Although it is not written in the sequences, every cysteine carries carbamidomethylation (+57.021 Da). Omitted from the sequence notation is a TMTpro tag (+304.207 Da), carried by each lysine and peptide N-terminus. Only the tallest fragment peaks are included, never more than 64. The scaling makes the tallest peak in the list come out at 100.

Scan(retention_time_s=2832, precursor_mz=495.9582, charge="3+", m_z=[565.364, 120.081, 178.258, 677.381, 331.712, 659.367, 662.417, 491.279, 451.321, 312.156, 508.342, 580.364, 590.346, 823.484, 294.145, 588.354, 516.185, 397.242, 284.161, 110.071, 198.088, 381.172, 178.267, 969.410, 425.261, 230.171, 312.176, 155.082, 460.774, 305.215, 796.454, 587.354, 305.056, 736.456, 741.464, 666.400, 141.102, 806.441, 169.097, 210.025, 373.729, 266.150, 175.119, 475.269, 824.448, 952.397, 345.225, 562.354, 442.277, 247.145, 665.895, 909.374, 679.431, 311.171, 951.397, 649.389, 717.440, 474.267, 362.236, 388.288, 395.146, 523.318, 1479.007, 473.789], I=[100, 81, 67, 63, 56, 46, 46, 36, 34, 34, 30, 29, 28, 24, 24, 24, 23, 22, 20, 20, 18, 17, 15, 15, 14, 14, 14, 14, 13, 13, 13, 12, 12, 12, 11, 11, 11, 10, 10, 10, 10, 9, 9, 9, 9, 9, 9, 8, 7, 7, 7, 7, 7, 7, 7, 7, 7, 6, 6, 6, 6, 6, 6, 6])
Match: GEVSFPGGK [very strong]
Formula: C55[13C]14H110N12[15N]4O19
Precursor error: +2.9 ppm
Explained intensity: 48%
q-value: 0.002
Protein match: Mitochondrial coenzyme A diphosphatase NUDT8 (Nudt8, Q9CR24)
Position in protein: 62-70
Observed mass: 1484.853 Da
Order taken from the database: none
Ion assignments: 451.321: y1, 508.342: y2, 565.364: y3, 662.417: y4, 331.712: y4 2+, 362.236: b1, 491.279: b2, 590.346: b3, 677.381: b4, 824.448: b5, 659.367: b4-H2O, 806.441: b5-H2O, 562.354: a3, 649.389: a4, 796.454: a5, 155.082: internal PG, 120.081: immonium F, 305.215: tag ion

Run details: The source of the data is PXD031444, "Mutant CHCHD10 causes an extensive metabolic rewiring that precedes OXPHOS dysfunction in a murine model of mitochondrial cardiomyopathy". The sample derives from Mus musculus. Sample conditions: material: heart. The sample was digested using trypsin. The instrument in this experiment was Orbitrap Fusion Lumos; ions were fragmented by HCD.